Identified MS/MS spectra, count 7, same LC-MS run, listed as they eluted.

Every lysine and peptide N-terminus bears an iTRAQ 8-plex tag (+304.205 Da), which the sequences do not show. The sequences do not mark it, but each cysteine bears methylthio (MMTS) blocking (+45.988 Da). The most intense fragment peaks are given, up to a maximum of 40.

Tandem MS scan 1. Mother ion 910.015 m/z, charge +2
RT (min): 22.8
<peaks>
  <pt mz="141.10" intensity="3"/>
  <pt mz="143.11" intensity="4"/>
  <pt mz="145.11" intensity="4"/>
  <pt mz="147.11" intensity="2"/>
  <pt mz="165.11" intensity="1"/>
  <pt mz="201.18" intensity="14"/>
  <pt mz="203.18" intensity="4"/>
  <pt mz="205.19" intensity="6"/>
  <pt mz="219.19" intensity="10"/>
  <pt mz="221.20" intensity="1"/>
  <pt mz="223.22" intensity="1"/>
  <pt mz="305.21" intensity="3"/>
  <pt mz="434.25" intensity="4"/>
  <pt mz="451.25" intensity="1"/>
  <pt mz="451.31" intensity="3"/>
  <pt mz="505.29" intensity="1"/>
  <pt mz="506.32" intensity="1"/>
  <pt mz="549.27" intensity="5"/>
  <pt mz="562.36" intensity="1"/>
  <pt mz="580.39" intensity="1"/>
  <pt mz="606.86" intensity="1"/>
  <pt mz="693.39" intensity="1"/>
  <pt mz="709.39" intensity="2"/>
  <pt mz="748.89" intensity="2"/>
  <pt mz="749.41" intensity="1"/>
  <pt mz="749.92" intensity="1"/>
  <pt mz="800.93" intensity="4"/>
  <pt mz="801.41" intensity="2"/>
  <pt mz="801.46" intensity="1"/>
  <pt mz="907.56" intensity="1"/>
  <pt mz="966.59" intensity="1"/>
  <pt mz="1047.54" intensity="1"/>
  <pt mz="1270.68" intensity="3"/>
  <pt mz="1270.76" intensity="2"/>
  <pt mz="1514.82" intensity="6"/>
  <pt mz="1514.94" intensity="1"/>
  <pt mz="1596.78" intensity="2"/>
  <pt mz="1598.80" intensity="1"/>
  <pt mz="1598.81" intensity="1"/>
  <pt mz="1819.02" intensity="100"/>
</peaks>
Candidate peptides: {"EDKEEEK": "90%"}
Modifications: only the fixed ones
Ion assignments: 451.31 (y1), 709.39 (y3), 1270.76 (y5), 693.39 (y6 2+), 434.25 (b1), 549.27 (b2), 562.36 (y2-H2O)

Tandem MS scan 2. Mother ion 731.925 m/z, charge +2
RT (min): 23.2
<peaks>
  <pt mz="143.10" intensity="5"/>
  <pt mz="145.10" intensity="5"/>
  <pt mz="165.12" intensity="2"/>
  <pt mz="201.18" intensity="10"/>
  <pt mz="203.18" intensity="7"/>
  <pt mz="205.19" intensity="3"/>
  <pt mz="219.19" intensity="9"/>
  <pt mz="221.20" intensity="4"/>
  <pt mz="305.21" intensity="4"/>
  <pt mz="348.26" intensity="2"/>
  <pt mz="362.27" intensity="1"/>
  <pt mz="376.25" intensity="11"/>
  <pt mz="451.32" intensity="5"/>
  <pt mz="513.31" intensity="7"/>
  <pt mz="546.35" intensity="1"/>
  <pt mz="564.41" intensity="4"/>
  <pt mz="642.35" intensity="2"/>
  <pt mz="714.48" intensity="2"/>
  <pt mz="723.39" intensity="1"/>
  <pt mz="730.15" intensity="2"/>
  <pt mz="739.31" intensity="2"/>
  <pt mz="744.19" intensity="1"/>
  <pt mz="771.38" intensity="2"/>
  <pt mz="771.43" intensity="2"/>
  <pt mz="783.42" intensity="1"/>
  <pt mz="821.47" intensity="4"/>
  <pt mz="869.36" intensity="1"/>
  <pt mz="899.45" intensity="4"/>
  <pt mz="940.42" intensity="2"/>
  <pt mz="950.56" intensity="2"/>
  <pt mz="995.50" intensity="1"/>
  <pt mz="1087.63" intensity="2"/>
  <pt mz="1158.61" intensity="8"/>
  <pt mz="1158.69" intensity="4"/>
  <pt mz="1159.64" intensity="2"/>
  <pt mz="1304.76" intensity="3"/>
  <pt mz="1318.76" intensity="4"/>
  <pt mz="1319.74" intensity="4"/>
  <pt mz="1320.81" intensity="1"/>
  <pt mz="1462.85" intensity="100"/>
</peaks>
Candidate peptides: {"AHEEQLK": "98%"}
Modifications: only the fixed ones
Ion assignments: 451.32 (y1), 564.41 (y2), 950.56 (y5), 376.25 (b1), 513.31 (b2), 642.35 (b3), 771.38 (b4), 899.45 (b5), 995.50 (b6-NH3), 348.26 (a1), 1462.85 (p), 305.21 (intact tag)

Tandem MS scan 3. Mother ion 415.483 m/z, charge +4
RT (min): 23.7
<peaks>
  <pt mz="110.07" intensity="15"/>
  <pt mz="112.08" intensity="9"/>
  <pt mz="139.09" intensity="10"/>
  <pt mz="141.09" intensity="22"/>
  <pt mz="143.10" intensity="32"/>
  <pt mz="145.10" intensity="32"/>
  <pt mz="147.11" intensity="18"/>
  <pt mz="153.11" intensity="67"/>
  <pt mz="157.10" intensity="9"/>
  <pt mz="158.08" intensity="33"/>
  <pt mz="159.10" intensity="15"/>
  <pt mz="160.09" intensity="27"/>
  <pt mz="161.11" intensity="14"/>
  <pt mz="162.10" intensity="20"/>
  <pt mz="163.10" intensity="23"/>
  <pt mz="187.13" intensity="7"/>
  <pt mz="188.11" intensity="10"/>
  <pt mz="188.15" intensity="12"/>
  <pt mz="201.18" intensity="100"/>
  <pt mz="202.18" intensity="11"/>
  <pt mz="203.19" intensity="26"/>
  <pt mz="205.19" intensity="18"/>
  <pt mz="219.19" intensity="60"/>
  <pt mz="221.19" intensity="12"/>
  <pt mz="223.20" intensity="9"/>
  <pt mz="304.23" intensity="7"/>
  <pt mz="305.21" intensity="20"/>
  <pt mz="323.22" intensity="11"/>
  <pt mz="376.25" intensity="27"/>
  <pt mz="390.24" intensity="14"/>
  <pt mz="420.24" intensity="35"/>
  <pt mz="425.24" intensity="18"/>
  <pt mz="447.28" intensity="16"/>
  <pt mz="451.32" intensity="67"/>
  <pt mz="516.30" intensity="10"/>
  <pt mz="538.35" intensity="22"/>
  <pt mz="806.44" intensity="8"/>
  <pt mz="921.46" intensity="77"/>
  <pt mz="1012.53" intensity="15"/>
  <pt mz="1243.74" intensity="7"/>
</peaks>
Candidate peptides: {"ERESDLSSK": "98%"}
Modifications: only the fixed ones
Ion assignments: 451.32 (y1), 538.35 (y2), 806.44 (b4), 921.46 (b5)

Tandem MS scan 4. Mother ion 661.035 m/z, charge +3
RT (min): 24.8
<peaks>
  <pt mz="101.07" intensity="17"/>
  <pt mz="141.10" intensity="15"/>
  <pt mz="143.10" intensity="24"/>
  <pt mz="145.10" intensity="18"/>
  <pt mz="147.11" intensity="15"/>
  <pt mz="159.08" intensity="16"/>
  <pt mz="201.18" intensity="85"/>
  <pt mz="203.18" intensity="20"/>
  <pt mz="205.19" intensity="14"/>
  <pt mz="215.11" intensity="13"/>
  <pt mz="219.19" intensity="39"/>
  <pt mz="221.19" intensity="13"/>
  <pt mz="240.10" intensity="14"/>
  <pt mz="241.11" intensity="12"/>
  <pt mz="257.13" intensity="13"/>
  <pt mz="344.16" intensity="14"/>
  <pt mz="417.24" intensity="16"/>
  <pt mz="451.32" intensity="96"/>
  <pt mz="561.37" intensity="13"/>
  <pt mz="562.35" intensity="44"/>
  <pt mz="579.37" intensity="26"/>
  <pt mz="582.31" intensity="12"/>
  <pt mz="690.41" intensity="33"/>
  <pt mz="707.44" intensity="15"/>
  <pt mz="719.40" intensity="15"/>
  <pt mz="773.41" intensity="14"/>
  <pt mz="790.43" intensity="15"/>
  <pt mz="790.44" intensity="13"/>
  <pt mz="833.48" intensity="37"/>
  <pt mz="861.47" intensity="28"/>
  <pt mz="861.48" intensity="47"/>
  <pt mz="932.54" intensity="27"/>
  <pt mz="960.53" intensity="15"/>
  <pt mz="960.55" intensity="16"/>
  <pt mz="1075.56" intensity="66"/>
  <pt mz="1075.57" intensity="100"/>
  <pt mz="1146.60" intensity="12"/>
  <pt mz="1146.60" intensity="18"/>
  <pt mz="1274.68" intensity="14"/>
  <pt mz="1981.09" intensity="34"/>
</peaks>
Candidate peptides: {"REEAAVDAQQQK": "99%"}
Modifications: only the fixed ones
Ion assignments: 451.32 (y1), 579.37 (y2), 707.44 (y3), 719.40 (b3), 790.43 (b4), 861.47 (b5), 960.55 (b6), 1075.57 (b7), 1146.60 (b8), 1274.68 (b9), 561.37 (y2-H2O), 690.41 (y3-NH3), 773.41 (b4-NH3), 562.35 (a2), 833.48 (a5), 932.54 (a6), 1981.09 (p), 257.13 (int(QQ)), 101.07 (immonium Q)

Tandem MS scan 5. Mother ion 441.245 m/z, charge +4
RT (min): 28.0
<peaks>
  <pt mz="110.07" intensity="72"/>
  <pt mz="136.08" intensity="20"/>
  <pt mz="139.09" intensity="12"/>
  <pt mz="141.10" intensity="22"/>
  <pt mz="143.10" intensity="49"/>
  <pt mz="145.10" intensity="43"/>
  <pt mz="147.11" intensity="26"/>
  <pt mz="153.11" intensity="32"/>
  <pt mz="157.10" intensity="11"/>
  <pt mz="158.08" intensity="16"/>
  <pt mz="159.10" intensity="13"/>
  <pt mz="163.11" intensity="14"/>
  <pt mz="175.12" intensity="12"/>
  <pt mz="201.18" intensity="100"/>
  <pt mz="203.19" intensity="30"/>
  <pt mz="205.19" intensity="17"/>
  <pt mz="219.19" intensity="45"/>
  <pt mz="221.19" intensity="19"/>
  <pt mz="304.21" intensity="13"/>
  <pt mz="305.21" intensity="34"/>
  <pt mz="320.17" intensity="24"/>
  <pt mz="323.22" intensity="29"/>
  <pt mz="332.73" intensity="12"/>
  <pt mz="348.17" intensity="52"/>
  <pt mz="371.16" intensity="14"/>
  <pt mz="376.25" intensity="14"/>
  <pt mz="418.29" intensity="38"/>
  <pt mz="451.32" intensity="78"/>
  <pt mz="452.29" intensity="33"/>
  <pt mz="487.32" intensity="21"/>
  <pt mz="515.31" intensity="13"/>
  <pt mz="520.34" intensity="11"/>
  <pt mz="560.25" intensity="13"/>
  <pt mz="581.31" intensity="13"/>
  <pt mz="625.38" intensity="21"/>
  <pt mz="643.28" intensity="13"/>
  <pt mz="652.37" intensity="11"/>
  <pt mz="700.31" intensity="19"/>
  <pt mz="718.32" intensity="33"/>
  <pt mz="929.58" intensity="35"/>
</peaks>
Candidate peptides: {"FEETTADGRK": "90%"}
Modifications: only the fixed ones
Ion assignments: 451.32 (y1), 304.21 (y2 2+), 332.73 (y3 2+), 581.31 (b2), 305.21 (intact tag)

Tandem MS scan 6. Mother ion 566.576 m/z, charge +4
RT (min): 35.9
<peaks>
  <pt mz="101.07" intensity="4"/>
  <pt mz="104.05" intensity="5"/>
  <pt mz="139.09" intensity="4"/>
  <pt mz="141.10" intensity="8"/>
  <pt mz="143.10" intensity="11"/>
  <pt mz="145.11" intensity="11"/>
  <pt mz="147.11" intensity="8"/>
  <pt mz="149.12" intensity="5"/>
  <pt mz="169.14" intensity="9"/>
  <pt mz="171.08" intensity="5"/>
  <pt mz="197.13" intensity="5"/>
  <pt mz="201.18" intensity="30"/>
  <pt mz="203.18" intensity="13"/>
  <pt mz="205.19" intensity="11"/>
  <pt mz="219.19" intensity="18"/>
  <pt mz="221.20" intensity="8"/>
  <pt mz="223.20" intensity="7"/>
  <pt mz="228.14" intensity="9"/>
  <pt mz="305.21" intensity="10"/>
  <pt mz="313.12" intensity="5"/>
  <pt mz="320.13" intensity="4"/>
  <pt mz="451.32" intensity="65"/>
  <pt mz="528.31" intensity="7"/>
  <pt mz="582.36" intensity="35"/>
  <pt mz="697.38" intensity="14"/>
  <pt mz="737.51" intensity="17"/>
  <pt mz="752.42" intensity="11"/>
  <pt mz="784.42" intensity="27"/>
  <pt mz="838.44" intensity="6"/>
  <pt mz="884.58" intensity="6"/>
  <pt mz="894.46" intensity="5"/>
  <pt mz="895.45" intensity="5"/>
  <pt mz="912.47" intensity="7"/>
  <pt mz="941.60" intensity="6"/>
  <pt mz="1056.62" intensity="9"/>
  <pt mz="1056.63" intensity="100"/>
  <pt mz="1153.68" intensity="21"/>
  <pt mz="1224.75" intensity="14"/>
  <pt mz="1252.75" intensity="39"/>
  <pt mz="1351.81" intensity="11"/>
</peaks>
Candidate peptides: {"KFGDPVVQSDMK": "99%"}
Modifications: only the fixed ones
Ion assignments: 451.32 (y1), 582.36 (y2), 697.38 (y3), 784.42 (y4), 912.47 (y5), 737.51 (b1), 884.58 (b2), 941.60 (b3), 1056.63 (b4), 1153.68 (b5), 1252.75 (b6), 1351.81 (b7), 894.46 (y5-H2O), 895.45 (y5-NH3), 1224.75 (a6), 197.13 (int(PV)), 228.14 (int(VQ)), 104.05 (immonium M), 305.21 (intact tag)

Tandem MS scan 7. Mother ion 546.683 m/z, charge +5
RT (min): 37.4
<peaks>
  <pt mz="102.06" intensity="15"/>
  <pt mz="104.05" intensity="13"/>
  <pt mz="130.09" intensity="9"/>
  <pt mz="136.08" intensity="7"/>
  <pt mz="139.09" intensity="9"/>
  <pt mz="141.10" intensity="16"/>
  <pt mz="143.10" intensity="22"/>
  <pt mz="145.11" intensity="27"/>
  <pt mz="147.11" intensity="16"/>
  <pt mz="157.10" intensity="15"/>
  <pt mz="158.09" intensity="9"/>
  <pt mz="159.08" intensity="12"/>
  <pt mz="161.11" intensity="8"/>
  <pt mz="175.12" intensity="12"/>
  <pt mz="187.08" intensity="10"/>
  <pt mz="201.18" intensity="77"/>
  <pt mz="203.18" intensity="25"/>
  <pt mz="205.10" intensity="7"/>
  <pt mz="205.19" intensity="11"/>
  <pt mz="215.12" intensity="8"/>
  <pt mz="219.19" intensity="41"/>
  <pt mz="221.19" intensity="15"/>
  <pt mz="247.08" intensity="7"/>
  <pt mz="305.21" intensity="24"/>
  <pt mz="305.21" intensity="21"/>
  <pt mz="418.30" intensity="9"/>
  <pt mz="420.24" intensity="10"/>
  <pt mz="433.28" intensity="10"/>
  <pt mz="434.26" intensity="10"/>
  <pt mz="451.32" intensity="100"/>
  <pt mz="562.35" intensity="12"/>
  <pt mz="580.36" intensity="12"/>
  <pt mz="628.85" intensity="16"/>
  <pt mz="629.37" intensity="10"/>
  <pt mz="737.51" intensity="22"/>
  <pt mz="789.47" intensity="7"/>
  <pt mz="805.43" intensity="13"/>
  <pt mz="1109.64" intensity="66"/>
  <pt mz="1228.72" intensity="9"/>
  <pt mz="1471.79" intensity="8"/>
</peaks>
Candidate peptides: {"KQEDFMTTMDANEEK": "90%"}
Modifications: only the fixed ones
Ion assignments: 451.32 (y1), 580.36 (y2), 737.51 (b1), 1109.64 (b4), 628.85 (b5 2+), 562.35 (y2-H2O), 805.43 (y4-H2O), 102.06 (immonium E), 104.05 (immonium M), 305.21 (intact tag)

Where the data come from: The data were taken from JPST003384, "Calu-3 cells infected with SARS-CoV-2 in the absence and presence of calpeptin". This sample is of Homo sapiens origin. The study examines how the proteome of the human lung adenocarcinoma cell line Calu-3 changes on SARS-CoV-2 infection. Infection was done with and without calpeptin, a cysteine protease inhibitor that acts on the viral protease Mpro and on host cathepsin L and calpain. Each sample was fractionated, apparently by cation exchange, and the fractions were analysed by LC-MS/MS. Experimental condition: strain: Calu-3; material: cells. Peptides were produced with trypsin as the protease. Acquired on TripleTOF 5600.